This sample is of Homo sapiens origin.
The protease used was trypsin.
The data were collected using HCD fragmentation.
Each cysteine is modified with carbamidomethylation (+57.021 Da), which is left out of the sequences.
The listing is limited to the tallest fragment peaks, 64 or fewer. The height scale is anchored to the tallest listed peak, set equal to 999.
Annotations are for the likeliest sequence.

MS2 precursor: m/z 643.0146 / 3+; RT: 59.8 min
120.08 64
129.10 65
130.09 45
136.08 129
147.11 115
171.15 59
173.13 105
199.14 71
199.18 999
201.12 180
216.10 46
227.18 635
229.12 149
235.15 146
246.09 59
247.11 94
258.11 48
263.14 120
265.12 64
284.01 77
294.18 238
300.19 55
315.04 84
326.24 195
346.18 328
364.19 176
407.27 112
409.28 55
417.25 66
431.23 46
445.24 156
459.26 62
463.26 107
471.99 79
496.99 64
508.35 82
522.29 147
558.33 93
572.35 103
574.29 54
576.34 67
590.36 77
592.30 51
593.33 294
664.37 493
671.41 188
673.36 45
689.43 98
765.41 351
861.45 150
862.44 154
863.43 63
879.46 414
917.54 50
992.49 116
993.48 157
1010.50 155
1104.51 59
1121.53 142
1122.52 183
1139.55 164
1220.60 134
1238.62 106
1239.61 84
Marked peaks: imm(F) at 120.08, y1-H2O at 129.10, y1-NH3 at 130.09, imm(Y) at 136.08, y1 at 147.11, internal-VV-CO at 171.15, internal-TV-CO at 173.13, internal-VV at 199.14, a2 at 199.18, internal-TV at 201.12, internal-NT at 216.10, b2 at 227.18, internal-VE at 229.12, internal-VY-CO at 235.15, internal-MN at 246.09, internal-YT-H2O at 247.11, internal-AAD at 258.11, internal-VY at 263.14, internal-YT at 265.12, y2 at 294.18, internal-TVV at 300.19, b3 at 326.24, internal-VYT-H2O at 346.18, internal-VYT at 364.19, y3 at 407.27, y8-H2O^2 at 431.23, internal-VYTV at 463.26, y4 at 522.29, b5-H2O at 572.35, b5 at 590.36, y5 at 593.33, y6 at 664.37, b6-H2O at 671.41, b6 at 689.43, y7 at 765.41, y8-H2O at 861.45, y8-NH3 at 862.44, y8 at 879.46, b8 at 917.54, y9-H2O at 992.49, y9-NH3 at 993.48, y9 at 1010.50, y10-H2O at 1121.53, y10-NH3 at 1122.52, y10 at 1139.55, y11-H2O at 1220.60
Hits:
- LIVYTVVEMNTAADIFK - 99%
Mods: none
Explained intensity: 86%
Bond coverage: 14 of 16
From protein: Cohesin subunit SA-2 (STAG2, Q8N3U4)
Residues: 871-887
Observed mass: 1926.022 Da